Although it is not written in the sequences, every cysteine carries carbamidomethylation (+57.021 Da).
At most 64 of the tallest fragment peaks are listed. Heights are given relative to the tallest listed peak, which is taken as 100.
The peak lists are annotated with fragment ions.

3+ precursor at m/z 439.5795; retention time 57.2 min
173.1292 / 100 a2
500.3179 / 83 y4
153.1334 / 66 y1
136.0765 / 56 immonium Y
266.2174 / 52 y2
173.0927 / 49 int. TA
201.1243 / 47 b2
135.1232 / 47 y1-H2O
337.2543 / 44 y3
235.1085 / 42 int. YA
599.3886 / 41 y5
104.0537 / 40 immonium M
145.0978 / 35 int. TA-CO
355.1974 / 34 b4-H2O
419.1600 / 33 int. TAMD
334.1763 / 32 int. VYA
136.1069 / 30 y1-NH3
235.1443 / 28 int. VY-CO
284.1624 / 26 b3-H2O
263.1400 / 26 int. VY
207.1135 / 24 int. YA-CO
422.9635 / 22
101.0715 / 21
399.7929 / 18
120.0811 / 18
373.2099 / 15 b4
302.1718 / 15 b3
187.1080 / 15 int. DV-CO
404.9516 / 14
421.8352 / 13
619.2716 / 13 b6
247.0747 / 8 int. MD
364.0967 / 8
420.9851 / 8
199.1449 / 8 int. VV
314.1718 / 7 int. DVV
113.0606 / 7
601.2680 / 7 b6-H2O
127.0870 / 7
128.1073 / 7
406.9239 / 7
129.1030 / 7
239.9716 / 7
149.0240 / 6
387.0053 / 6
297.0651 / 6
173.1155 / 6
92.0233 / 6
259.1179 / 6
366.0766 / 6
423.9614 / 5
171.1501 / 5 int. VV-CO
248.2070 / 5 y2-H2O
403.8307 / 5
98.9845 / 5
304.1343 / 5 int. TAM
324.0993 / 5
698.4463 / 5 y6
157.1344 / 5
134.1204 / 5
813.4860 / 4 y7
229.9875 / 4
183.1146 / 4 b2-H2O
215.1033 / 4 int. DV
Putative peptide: TVTAMDVVYALK(+6) - 99%
Modifications: a heavy SILAC label on K12
Bonds covered: 10 of 11
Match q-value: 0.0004
Observed mass: 1315.717 Da
Residues the ladder does not order: T1-V2

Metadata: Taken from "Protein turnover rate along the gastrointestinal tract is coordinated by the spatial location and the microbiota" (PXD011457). Material from Mus musculus was analysed. Peptides were generated by digestion with trypsin. Fragmentation technique: HCD.